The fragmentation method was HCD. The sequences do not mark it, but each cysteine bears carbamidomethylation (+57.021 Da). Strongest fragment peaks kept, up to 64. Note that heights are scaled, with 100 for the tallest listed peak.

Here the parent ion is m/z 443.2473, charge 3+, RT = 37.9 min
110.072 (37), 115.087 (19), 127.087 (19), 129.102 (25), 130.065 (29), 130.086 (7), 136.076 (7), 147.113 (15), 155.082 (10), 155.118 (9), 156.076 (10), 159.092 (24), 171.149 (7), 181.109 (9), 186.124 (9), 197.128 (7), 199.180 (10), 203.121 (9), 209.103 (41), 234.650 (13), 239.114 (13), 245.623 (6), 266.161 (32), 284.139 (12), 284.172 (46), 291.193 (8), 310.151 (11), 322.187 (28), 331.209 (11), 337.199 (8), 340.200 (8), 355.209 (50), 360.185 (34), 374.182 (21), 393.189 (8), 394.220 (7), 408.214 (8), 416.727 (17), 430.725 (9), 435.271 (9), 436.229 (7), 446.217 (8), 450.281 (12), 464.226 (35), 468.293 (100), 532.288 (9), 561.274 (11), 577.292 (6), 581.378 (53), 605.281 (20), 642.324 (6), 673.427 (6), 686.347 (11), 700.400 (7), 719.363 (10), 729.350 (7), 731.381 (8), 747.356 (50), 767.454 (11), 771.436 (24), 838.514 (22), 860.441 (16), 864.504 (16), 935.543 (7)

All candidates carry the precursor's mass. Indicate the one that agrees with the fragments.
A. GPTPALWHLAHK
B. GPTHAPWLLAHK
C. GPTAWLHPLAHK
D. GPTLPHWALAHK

B; GPTHAPWLLAHK.

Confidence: 99%
Peak labels:
ion	m/z
imm H	110.072
a2	127.087
y1-H2O	129.102
y1-NH3	130.086
y1	147.113
b2	155.082
imm W	159.092
int. HA-CO	181.109
int. HA	209.103
y4 2+	234.650
int. TH	239.114
y2-H2O	266.161
int. PW	284.139
y2	284.172
y5 2+	291.193
int. THA	310.151
int. LAH	322.187
y3-H2O	337.199
y3	355.209
b7 2+	374.182
b4	393.189
b8 2+	430.725
int. LLAH	435.271
a5	436.229
b5-H2O	446.217
y4-H2O	450.281
b5	464.226
y4	468.293
b6	561.274
y5	581.378
a7	719.363
b7-H2O	729.350
b7	747.356
y6	767.454
b8	860.441
y7	864.504
y8	935.543